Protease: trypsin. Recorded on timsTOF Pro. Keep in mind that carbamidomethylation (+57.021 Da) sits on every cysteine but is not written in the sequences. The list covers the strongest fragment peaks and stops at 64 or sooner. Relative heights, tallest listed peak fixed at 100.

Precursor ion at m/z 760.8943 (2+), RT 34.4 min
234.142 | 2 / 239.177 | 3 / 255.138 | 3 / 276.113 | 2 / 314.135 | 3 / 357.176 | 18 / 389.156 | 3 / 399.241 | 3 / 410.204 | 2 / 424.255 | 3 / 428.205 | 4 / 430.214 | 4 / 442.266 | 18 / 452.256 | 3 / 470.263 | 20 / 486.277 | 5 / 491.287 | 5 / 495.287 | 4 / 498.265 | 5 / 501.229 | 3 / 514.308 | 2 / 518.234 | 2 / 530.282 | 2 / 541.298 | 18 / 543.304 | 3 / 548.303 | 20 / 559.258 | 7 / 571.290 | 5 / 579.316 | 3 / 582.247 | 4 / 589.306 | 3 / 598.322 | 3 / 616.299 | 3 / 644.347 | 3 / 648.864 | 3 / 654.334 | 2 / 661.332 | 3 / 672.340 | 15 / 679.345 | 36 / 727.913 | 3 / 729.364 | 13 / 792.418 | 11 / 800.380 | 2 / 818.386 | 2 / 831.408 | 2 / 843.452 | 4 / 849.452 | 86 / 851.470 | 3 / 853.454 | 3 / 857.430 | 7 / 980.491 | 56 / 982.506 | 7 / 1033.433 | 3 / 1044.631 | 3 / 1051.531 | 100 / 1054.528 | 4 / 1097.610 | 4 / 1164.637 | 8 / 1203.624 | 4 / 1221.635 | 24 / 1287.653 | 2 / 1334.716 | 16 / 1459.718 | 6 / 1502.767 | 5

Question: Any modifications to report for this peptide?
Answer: Nope.

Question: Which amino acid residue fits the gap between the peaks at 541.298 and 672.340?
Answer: The gap equals 131.042 and corresponds to methionine (M), which has a residue mass of 131.040.

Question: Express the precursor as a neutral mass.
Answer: Taking the proton mass 1.00728 off the m/z and then multiplying by 2 gives 1519.774 Da.

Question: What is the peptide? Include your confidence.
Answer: ADIGIAMGIMGSAVSK (high, 99%)

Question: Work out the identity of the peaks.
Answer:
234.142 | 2 y2 / 239.177 | 3 unknown / 255.138 | 3 unknown / 276.113 | 2 unknown / 314.135 | 3 unknown / 357.176 | 18 b4 / 389.156 | 3 unknown / 399.241 | 3 unknown / 410.204 | 2 unknown / 424.255 | 3 unknown / 428.205 | 4 unknown / 430.214 | 4 unknown / 442.266 | 18 a5 / 452.256 | 3 b5-18 / 470.263 | 20 b5 / 486.277 | 5 unknown / 491.287 | 5 y5 / 495.287 | 4 unknown / 498.265 | 5 unknown / 501.229 | 3 unknown / 514.308 | 2 unknown / 518.234 | 2 unknown / 530.282 | 2 unknown / 541.298 | 18 b6 / 543.304 | 3 unknown / 548.303 | 20 y6 / 559.258 | 7 unknown / 571.290 | 5 unknown / 579.316 | 3 unknown / 582.247 | 4 unknown / 589.306 | 3 unknown / 598.322 | 3 unknown / 616.299 | 3 unknown / 644.347 | 3 a7 / 648.864 | 3 unknown / 654.334 | 2 b7-18 / 661.332 | 3 y7-18 / 672.340 | 15 b7 / 679.345 | 36 y7 / 727.913 | 3 unknown / 729.364 | 13 b8 / 792.418 | 11 y8 / 800.380 | 2 unknown / 818.386 | 2 unknown / 831.408 | 2 unknown / 843.452 | 4 unknown / 849.452 | 86 y9 / 851.470 | 3 unknown / 853.454 | 3 unknown / 857.430 | 7 unknown / 980.491 | 56 y10 / 982.506 | 7 unknown / 1033.433 | 3 unknown / 1044.631 | 3 unknown / 1051.531 | 100 y11 / 1054.528 | 4 unknown / 1097.610 | 4 unknown / 1164.637 | 8 unknown / 1203.624 | 4 y13-18 / 1221.635 | 24 y13 / 1287.653 | 2 b14 / 1334.716 | 16 y14 / 1459.718 | 6 unknown / 1502.767 | 5 unknown

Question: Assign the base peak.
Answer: The signal at m/z 1051.531 is annotated y11: the last 11 residues (AMGIMGSAVSK), charge 1+.

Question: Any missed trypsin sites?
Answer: None were missed.

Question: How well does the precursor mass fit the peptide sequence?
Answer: By calculation the m/z is 760.8942, which means an error of +0.1 ppm.

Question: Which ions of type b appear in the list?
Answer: b4, b5, b6, b7, b8 and b14.